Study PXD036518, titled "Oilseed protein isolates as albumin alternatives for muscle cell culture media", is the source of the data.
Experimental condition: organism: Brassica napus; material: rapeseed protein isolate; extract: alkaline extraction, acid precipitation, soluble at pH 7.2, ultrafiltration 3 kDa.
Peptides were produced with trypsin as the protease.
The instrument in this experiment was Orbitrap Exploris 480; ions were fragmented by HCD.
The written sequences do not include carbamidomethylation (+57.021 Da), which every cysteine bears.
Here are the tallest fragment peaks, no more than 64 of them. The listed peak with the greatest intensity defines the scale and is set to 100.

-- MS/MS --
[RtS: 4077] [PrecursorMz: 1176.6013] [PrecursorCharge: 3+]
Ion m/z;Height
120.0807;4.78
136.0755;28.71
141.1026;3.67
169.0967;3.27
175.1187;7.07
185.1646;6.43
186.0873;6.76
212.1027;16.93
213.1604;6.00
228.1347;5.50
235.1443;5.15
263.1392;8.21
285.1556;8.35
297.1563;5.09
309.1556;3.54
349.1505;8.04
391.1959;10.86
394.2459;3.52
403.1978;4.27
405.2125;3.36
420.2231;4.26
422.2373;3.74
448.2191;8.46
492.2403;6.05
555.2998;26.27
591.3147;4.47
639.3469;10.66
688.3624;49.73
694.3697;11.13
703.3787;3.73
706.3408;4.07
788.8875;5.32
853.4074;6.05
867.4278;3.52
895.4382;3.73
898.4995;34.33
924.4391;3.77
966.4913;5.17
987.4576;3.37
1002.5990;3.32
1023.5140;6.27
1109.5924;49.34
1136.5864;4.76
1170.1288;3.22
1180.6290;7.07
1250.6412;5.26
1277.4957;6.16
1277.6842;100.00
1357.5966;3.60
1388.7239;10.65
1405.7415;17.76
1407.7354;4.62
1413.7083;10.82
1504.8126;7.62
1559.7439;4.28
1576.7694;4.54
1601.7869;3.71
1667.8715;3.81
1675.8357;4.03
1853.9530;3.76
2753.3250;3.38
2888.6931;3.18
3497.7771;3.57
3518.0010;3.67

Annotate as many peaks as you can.
y1 +R 175.1187, y3 +SE 391.1959, y4 +T 492.2403, y6 +PV 688.3624, y8 +PL 898.4995, y10 +PN 1109.5924, y10(2+) 555.2998, y11 +A 1180.6290, y12 +P 1277.6842, y12(2+) 639.3469, y13 +Q 1405.7415, y13(2+) 703.3787, y14 +V 1504.8126, y15 +Y 1667.8715, b2 +LV 213.1604, b6 591.3147, b7 +D 706.3408, b8 +F 853.4074, b9 +L 966.4913, b10 +G 1023.5140, b12 +LN 1250.6412, b13 +Y 1413.7083, b14 +Y 1576.7694, b15 +V 1675.8357, y13-NH3 1388.7239, y13-H2O(2+) 694.3697, b14-NH3 1559.7439, a2 185.1646, internal PA-CO 141.1026, internal PA 169.0967, internal GQ 186.0873, internal PN 212.1027, internal LN 228.1347, internal YV-CO 235.1443, internal YV 263.1392, internal GLN 285.1556, internal QPA 297.1563, internal PNP 309.1556, internal GQY 349.1505, internal PNPL 422.2373, internal GLNY 448.2191, Imm-F 120.0807, Imm-Y 136.0755

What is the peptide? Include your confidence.
- LVAGSYDFLGLNYYVGQYVQPAPNPLPVTSER (99%)

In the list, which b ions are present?
b2, b6, b7, b8, b9, b10, b12, b13, b14 and b15.

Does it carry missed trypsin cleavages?
No missed sites.